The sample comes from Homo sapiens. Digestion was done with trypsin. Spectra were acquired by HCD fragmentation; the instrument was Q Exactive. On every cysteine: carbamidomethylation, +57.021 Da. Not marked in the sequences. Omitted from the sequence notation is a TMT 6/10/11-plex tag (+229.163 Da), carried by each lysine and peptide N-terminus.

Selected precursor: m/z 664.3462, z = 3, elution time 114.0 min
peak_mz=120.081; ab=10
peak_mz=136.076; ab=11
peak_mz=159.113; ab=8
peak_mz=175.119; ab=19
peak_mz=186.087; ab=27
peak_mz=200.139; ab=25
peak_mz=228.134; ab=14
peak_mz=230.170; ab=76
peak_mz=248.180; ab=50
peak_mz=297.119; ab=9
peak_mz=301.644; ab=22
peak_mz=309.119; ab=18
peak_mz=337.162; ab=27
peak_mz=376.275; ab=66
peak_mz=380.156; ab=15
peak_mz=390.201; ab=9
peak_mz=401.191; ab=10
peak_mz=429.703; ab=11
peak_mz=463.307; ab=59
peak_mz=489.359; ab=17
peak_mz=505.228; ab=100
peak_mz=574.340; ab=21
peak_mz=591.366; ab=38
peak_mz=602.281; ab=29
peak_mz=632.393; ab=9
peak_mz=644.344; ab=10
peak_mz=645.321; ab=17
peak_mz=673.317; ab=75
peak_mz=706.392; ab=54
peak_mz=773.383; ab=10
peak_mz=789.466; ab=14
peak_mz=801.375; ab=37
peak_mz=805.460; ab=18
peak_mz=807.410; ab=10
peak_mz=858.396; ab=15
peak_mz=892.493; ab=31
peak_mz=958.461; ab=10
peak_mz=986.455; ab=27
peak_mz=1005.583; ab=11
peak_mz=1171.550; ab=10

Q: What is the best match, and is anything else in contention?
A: CDPAQGQLSVDQSK, probability 99%

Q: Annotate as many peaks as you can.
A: y1+ = 376.28, y2+ = 463.31, y3+ = 591.37, y4+ = 706.39, y5+ = 805.46, y6+ = 892.49, y7+ = 1005.58, b1+ = 390.20, b2+ = 505.23, b3+ = 602.28, b4+ = 673.32, b5+ = 801.38, b6+ = 858.40, b7+ = 986.46, y3-NH3+ = 574.34, a4+ = 645.32, a5+ = 773.38, a7+ = 958.46, internal-QG = 186.09, whole tag = 230.17

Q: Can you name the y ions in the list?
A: y1, y2, y3, y4, y5, y6 and y7.